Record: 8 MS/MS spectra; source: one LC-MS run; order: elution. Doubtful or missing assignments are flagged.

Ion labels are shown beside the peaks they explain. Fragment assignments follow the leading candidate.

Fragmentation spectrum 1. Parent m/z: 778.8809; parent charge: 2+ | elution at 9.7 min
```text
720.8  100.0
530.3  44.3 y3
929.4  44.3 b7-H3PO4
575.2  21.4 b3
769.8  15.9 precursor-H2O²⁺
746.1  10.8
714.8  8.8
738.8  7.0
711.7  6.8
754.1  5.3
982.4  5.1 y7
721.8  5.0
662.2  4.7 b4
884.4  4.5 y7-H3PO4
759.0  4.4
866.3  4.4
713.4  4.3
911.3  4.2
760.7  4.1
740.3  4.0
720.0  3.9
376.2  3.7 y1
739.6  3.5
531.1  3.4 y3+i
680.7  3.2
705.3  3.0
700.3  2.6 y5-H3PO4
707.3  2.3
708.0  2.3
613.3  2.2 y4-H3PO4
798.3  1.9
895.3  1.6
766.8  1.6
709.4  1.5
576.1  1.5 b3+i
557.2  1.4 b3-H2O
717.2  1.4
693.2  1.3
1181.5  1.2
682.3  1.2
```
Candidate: [+229.1629]-ETDSPST[+79.9663]PGK[+229.1629] (0.95)
Bonds covered: 4 of 9 | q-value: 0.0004 | Order not shown by the fragments: E1-D3, P5-T7, P8-G9

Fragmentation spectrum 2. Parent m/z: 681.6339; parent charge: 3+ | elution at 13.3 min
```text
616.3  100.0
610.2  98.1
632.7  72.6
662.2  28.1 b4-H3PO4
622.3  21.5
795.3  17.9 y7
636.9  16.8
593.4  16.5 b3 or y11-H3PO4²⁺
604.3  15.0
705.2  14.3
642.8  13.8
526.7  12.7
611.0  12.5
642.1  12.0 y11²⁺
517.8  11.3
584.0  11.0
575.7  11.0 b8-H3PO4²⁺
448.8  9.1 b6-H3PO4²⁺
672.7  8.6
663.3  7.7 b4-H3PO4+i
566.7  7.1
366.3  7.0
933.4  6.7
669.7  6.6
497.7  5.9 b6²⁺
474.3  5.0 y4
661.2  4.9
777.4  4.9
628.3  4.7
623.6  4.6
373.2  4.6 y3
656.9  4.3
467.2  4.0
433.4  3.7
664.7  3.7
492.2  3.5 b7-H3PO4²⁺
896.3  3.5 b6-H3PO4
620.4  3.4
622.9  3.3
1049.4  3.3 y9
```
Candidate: [+229.1629]-SYIS[+79.9663]PHSS[+79.9663]PSHTPTR (0.90)
Bonds covered: 5 of 14 | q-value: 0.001 | Order not shown by the fragments: S1-S4, P5-H6, S7-S8, P9-H11, P13-R15

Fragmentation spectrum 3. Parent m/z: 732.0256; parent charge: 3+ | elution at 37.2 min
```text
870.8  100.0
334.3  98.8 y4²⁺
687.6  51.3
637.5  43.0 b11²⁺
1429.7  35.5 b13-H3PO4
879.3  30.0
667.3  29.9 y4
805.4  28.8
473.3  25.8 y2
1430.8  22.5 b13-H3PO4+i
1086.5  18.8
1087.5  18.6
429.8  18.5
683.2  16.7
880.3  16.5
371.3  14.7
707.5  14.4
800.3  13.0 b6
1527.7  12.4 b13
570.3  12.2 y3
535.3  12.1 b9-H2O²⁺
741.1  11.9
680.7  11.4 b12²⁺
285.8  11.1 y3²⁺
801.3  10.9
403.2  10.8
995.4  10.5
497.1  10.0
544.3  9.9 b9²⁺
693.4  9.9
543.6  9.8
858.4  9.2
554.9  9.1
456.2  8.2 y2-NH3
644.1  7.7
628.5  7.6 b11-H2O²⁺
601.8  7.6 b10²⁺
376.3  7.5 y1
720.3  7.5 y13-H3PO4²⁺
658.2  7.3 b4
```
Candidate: [+229.1629]-EVAEAATGEDASS[+79.9663]PPPK[+229.1629] (0.90); else [+229.1629]-EVAEAATGEDAS[+79.9663]SPPPK[+229.1629] (0.05)
Bonds covered: 10 of 16 | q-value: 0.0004 | Order not shown by the fragments: E1-E4, T7-E9

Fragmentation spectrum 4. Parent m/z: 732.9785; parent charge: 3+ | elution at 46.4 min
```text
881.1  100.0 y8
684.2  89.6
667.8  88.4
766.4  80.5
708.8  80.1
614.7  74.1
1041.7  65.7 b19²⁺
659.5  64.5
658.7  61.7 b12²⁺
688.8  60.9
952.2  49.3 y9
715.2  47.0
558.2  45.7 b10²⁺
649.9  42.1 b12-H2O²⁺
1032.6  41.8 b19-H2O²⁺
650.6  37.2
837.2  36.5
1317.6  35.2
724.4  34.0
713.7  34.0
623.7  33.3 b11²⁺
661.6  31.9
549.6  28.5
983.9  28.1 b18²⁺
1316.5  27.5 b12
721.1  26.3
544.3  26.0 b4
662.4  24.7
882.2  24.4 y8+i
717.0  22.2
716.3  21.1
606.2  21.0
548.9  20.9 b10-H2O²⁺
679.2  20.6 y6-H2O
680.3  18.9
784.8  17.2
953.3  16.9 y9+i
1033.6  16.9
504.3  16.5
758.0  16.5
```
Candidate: [+229.1629]-LGGSPTNGNSMAPSS[+79.9663]PDSDP (0.45); else [+229.1629]-LGGSPTNGNSMAPSSPDS[+79.9663]DP (0.10); else anything else (0.45)

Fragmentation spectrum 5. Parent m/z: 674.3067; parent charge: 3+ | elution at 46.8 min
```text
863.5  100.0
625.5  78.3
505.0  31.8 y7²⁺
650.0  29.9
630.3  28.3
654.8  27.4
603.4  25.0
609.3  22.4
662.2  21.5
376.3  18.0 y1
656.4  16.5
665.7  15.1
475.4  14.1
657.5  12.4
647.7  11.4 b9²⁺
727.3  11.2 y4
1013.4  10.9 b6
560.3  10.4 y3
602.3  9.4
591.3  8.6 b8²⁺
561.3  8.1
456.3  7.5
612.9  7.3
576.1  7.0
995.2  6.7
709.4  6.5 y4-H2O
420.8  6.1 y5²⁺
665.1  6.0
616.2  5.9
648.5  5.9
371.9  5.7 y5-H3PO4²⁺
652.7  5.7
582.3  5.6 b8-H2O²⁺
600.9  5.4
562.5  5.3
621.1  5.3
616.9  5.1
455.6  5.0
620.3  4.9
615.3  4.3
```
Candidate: [+229.1629]-PC[+57.0215]S[+79.9663]EETPAIS[+79.9663]PSK[+229.1629] (0.50); else [+229.1629]-PC[+57.0215]SEET[+79.9663]PAIS[+79.9663]PSK[+229.1629] (0.40)

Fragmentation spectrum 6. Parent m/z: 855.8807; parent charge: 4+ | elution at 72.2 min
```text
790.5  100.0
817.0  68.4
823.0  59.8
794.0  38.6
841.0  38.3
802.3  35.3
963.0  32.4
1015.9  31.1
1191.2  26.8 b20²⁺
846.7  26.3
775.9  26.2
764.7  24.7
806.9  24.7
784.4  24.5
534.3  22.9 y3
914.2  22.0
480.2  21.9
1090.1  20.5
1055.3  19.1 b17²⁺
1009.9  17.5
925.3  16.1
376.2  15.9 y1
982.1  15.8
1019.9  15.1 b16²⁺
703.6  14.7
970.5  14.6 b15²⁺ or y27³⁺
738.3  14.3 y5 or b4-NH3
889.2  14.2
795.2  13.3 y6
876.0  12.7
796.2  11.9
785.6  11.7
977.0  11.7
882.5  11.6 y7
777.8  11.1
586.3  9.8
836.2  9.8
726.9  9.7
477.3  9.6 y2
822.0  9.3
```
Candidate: [+229.1629]-DS[+79.9663]QDASAEQSDHDDEVASLASASGGFGTK[+229.1629] (0.40); else [+229.1629]-DSQDAS[+79.9663]AEQSDHDDEVASLASASGGFGTK[+229.1629] (0.40); else [+229.1629]-DSQDASAEQS[+79.9663]DHDDEVASLASASGGFGTK[+229.1629] (0.20)

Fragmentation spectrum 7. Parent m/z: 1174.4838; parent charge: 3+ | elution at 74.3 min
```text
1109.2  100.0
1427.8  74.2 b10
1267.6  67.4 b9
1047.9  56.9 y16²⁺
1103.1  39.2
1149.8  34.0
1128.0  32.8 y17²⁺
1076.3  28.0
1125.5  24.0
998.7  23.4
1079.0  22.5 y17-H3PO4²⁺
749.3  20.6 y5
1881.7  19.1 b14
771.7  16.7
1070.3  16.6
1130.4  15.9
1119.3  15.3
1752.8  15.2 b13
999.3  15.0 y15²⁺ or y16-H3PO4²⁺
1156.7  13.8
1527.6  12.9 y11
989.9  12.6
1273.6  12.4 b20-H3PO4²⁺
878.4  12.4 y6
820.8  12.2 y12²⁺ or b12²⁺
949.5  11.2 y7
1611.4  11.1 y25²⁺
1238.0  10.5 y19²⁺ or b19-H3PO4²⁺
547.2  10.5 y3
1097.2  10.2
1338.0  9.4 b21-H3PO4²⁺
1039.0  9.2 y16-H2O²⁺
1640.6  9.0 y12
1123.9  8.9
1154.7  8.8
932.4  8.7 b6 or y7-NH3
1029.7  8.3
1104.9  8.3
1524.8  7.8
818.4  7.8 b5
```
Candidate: [+229.1629]-APYQENDGYC[+57.0215]PDLELS[+79.9663]DS[+79.9663]EAESDGNK[+229.1629] (0.98)
Bonds covered: 11 of 25 | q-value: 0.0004 | Order not shown by the fragments: P2-E5, N6-Y9, P11-L13, S16-E19, S22-D23, G24-K26

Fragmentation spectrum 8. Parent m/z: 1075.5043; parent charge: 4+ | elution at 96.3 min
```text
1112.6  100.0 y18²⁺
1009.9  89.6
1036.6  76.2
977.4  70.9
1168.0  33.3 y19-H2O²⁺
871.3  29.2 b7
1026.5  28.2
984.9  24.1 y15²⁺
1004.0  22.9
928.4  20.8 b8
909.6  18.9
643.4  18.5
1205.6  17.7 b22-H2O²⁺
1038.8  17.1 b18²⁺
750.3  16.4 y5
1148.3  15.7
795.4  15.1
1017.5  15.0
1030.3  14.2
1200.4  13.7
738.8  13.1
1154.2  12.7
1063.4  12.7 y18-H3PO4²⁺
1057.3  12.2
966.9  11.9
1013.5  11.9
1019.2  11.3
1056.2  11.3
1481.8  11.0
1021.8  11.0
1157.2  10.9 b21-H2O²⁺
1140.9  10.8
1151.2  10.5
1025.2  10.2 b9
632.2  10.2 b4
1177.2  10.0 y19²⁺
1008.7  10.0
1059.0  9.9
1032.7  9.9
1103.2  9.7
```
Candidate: [+229.1629]-EGESPAAGPPPQELVEEEPSAPPTLLEEET[+79.9663]EDGSDK[+229.1629] (0.15); else [+229.1629]-EGESPAAGPPPQELVEEEPSAPPTLLEEETEDGS[+79.9663]DK[+229.1629] (0.15); else [+229.1629]-EGESPAAGPPPQELVEEEPSAPPT[+79.9663]LLEEETEDGSDK[+229.1629] (0.15); else [+229.1629]-EGESPAAGPPPQELVEEEPS[+79.9663]APPTLLEEETEDGSDK[+229.1629] (0.10); else anything else (0.45)

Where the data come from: Taxonomy: Homo sapiens. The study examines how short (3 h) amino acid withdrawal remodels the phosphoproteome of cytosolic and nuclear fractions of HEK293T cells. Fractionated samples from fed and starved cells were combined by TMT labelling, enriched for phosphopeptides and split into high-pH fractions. The sample: strain: HEK293T; material: cells; extract: phosphopeptide enrichment (Fe-NTA); fraction: 3. Peptides were produced with trypsin as the protease. Acquisition details: instrument Orbitrap Fusion Lumos, fragmentation CID. Low-resolution MS/MS; allow 0.5 m/z on fragment masses.